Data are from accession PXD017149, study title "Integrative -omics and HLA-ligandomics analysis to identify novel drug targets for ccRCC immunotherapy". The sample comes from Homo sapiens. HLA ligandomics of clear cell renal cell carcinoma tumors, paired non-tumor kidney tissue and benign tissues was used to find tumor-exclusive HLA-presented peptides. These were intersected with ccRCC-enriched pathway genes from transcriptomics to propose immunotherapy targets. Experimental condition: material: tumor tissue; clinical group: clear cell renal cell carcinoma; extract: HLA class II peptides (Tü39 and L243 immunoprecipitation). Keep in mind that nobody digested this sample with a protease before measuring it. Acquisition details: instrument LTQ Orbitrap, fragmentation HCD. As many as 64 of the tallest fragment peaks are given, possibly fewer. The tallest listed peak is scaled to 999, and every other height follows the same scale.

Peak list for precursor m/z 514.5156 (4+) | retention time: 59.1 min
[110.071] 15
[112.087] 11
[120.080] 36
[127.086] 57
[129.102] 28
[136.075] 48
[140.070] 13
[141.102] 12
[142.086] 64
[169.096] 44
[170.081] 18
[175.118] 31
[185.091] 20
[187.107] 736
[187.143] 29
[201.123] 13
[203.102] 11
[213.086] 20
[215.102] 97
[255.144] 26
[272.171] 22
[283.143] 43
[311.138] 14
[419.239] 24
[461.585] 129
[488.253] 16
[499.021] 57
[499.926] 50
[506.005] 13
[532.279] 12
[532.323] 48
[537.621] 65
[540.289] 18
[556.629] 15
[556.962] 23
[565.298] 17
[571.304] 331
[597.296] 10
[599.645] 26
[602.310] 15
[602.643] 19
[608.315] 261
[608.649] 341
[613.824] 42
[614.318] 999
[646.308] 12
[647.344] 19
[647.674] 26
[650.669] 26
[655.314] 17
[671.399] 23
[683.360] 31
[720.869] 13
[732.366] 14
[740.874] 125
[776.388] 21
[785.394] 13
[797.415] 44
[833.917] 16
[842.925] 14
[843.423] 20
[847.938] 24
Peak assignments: 112.087 -> imm. R-NH3; 120.080 -> imm. F; 136.075 -> imm. Y; 175.118 -> y1; 187.107 -> a2; 215.102 -> b2; 255.144 -> y2-NH3; 272.171 -> y2; 419.239 -> y3; 461.585 -> y10^3; 499.926 -> y11^3; 532.323 -> y4; 537.621 -> y12^3; 540.289 -> y8^2; 571.304 -> y13^3; 613.824 -> y9^2; 614.318 -> y14^3; 647.344 -> y15^3; 647.674 -> y15^3 13C; 671.399 -> y5-NH3; 683.360 -> y10-NH3^2; 740.874 -> y11-NH3^2; 797.415 -> y12-NH3^2; 847.938 -> y13-NH3^2
Best match: DVETIDRFNNYRLFPR
Confidence in the match: 99%
Calculated monoisotopic mass: 2054.0334 Da
Intensity explained: 68%
Cleavages seen: 12 of 15
Source protein: ERO1-like protein alpha (ERO1A, Q96HE7)
Precursor neutral mass: 2054.033 Da